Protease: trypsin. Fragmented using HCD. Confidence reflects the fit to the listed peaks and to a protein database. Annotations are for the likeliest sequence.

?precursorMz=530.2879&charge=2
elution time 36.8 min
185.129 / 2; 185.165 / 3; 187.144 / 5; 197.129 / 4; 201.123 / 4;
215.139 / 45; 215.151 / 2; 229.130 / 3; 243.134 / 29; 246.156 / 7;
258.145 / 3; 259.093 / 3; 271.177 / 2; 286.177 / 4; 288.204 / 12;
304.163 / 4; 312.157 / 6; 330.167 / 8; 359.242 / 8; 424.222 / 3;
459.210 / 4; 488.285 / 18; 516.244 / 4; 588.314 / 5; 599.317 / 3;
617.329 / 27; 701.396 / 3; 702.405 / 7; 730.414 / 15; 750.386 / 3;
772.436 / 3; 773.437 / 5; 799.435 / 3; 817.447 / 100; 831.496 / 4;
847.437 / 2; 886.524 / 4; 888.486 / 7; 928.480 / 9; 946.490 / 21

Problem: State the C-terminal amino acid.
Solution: It is arginine (R).

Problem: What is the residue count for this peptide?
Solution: It has 9 residues.

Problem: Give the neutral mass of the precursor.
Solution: The neutral mass is 1058.561 Da, from (m/z − 1.00728) × 2.

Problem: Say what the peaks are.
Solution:
| m/z | ion |
|---|---|
| 817.447 | y7 |
| 215.139 | a2 |
| 243.134 | b2 |
| 617.329 | y5 |
| 946.490 | y8 |
| 488.285 | y4 |
| 730.414 | y6 |
| 928.480 | y8-H2O |
| 330.167 | b3 |
| 359.242 | y3 |
| 246.156 | y2 |
| 312.157 | b3-H2O |
| 201.123 | int. SL |
| 459.210 | int. ESLE |
| 599.317 | y5-H2O |
| 799.435 | y7-H2O |
| 229.130 | y2-NH3 |
| 259.093 | int. EE |
| 185.129 | int. IA |

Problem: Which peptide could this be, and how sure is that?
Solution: LESLEEIAR
Conf.: 99%

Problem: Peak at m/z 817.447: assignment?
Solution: At m/z 817.447: y7, corresponding to the last 7 residues (SLEEIAR), charge 1+.

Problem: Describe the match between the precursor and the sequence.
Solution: With a calculated m/z of 530.2877, the error comes to +0.4 ppm.